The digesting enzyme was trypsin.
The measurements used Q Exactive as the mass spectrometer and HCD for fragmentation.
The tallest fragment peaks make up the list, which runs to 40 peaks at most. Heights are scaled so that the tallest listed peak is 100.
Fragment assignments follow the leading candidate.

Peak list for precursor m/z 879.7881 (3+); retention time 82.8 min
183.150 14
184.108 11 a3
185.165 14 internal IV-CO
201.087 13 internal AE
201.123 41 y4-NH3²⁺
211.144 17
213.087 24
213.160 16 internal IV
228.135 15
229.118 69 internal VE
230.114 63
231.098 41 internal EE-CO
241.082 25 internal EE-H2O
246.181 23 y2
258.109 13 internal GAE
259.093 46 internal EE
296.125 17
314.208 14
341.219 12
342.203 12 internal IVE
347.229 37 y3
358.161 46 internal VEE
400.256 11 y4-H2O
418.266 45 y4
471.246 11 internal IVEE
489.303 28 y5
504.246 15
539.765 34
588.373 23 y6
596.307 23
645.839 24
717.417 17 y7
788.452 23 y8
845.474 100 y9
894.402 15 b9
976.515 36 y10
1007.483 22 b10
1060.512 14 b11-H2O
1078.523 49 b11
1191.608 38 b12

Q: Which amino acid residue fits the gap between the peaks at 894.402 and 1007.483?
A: Subtraction gives 113.081, which matches the residue mass of leucine or isoleucine (L/I) (113.084).

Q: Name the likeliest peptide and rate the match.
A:
#1 GPGTSFEFALAIVEELMGAEVAATVK [near certain]

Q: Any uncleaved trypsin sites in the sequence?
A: There are none.

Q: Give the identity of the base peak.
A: You are looking at y9 at m/z 845.474, which corresponds to the last 9 residues (GAEVAATVK), charge 1+.